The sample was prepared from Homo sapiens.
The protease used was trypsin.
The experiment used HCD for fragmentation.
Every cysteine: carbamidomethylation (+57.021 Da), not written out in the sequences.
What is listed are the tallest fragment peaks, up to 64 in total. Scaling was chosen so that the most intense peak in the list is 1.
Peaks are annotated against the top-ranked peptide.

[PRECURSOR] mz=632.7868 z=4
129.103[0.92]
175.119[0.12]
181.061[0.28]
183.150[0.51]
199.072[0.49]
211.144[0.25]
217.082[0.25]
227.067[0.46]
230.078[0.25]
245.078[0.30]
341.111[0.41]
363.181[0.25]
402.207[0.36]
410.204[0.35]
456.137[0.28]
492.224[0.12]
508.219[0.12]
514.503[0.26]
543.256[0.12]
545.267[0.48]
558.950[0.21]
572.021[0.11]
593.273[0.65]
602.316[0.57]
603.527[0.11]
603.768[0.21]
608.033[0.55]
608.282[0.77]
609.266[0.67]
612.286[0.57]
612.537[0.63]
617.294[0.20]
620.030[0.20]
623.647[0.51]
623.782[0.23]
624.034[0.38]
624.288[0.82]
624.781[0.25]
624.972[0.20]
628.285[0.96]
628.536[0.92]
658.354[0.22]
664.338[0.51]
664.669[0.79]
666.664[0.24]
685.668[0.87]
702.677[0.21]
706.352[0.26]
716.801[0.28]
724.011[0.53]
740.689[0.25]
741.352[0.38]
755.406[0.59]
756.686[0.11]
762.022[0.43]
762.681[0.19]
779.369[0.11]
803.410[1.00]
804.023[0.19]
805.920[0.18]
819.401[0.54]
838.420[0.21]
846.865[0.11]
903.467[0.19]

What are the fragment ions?
y1 +R at 175.12; y3 +GM at 363.18; y4 +E at 492.22; y5 +T at 593.27; y6 +L at 706.35; y7 +P at 803.41; y7++ at 402.21; y15+++ at 558.95; y17+++ +GH at 623.65; y18+++ +E at 666.66; y19+++ +G at 685.67; y20+++ +D at 724.01; y20++++ at 543.26; y21+++ +N at 762.02; b2 +ED at 245.08; b2-H2O at 227.07; b3-H2O at 341.11; b4-H2O at 456.14; b14-H2O++ at 716.80; a2 at 217.08; parent-H2O++++ at 628.29; parent-NH3++++ at 628.54

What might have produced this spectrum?
EDNDGEGHARPQSGM[Oxidation]KPLTEGMR (98%)